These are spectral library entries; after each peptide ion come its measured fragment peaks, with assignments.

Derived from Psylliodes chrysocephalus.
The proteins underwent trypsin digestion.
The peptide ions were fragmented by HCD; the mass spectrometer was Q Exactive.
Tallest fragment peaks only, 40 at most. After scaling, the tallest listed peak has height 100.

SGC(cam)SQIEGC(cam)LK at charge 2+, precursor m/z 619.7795
86.097;18 Imm-L/I
110.072;31
129.102;68 y1-H2O
130.086;17 y1-NH3
133.043;100 Imm-C(cam)
143.118;19
145.061;25 b2
147.113;40 y1
162.087;27
175.119;24
214.082;18
218.058;12 int. GC(cam)
223.155;49
244.165;63
251.151;27
260.196;15 y2
261.156;7
263.138;16
277.096;17 a3
283.104;11
301.114;21
305.090;63 b3
347.100;6 int. EGC(cam)
357.249;7
358.115;6 int. C(cam)SQ-H2O
376.127;12 int. C(cam)SQ
477.250;54 y4
493.239;7
520.179;14 b5
547.753;12 y9++
548.256;20
588.276;7 y5-H2O
606.291;74 y5
719.374;79 y6
830.408;21 y7-NH3
847.436;26 y7
934.469;67 y8
939.450;7
987.474;19
996.460;12
Confidence: high, 99%

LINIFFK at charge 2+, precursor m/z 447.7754
70.066;5
72.081;3
74.061;2
83.626;1
83.632;2
84.045;1
84.081;5 Imm-K-NH3
86.097;100 Imm-L/I
88.040;2
104.053;3
120.081;16 Imm-F
129.102;10 y1-H2O
130.086;7 y1-NH3
136.076;7
147.113;11 y1
175.119;2
199.180;71 a2
200.139;4 int. IN-CO
201.123;5
204.137;2
227.175;13 b2
228.134;10 int. IN
261.159;1 int. IF
276.170;2 y2-H2O
294.182;11 y2
305.134;2
319.165;4
334.140;4
341.218;5 b3
375.202;11 int. NIF
376.201;1
440.260;5
441.251;11 y3
503.211;3
554.333;3 y4
616.302;2
651.351;2 y5-NH3
668.376;21 y5
781.461;6 y6
Confidence: high, 99%

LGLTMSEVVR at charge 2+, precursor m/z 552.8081
86.097;100 Imm-L/I
120.081;6
143.118;7 a2
147.112;6
169.133;17
171.113;19 b2
173.128;60
175.119;14 y1
183.150;11
187.144;6 int. LT-CO
197.129;22 int. LT-H2O
200.139;12
201.123;16
211.144;16
215.139;10 int. LT
254.149;5 int. GLT-H2O
272.160;5 int. GLT
284.198;9 b3
296.196;7
310.211;7
316.150;10 int. SEV
367.233;7 b4-H2O
458.748;6 y8-H2O++
487.257;8 y9-H2O++
495.794;13
502.303;7 y4
543.801;6 p-H2O++
589.330;37 y5
624.356;8
675.402;8
694.387;11
695.390;19
720.370;41 y6
793.454;9
794.460;27
821.418;60 y7
893.527;15
903.513;16
934.502;7 y8
991.524;21 y9
Confidence: high, 99%

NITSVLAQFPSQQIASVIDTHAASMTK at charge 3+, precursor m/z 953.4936
200.139;55 a2
228.134;56 b2
270.145;15 int. TSV-H2O
288.155;9 int. TSV
313.150;8 int. PSQ
313.188;17 int. LAQ
329.181;19 b3
380.193;19
398.203;33 b4-H2O
441.208;22 int. PSQQ
466.233;13 y4
497.272;50 b5-H2O
515.282;15 b5
537.270;13 y5
554.294;17 int. PSQQI
588.278;8
608.307;16 y6
625.331;12 int. PSQQIA
628.365;16 b6
682.383;8 b7-NH3
745.368;11 y7
846.413;25 y8
934.468;13 y18-NH3++
942.979;100 y18++
961.440;23 y9
974.532;9 b9
1008.003;9 y19-NH3++
1016.512;65 y19++
1071.542;13 y20-H2O++
1072.033;24 y20-NH3++
1074.524;34 y10
1080.541;12 y20++
1116.065;24 y21++
1172.610;20 y22++
1260.626;35 y12
1331.661;55 y13
1444.748;24 y14
1572.803;13 y15
1884.959;31 y18
1885.937;22
Confidence: high, 99%

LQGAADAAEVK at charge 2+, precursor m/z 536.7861
84.081;6 Imm-K-NH3
86.097;100 Imm-L/I
88.040;9 Imm-D
110.072;6
129.102;13 y1-H2O
130.086;6 y1-NH3
131.118;52
133.043;8
147.113;18 y1
159.092;15
169.097;6
181.061;6
208.096;7
217.081;14
225.123;28 b2-NH3
242.150;49 b2
245.077;7
246.181;16 y2
262.140;6
298.097;5
298.140;5
299.171;12 b3
359.192;28
375.223;6 y3
446.259;7 y4
471.239;30 y10-H2O++
472.274;5
495.767;5
517.297;14 y5
528.262;6
545.272;5
586.244;8
632.324;10 y6
682.248;5
685.311;6
703.358;15 y7
747.354;7
774.405;6 y8
831.421;74 y9
942.456;11 y10-NH3
Confidence: high, 99%

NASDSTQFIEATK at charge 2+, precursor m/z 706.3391
113.071;10
129.102;19 y1-H2O
130.086;5 y1-NH3
141.066;25
147.113;21 y1
158.092;100 a2
169.061;9 b2-NH3
175.119;12
186.087;84 b2
200.140;9
227.102;8
228.096;8
228.135;8
244.166;17
248.159;11 y2
256.091;8 b3-NH3
261.158;8 int. FI
273.119;9 b3
319.198;20 y3
327.202;5
388.146;9 b4
390.201;15 int. FIE
448.239;33 y4
463.304;5
552.270;9
561.321;15 y5
584.270;33
625.787;8
642.324;26
697.345;8
697.849;10
708.393;27 y6
836.459;22 y7
937.503;22 y8
941.436;5
1024.535;27 y9
1139.561;28 y10
1167.542;9
1226.589;61 y11
1307.600;10
Confidence: high, 99%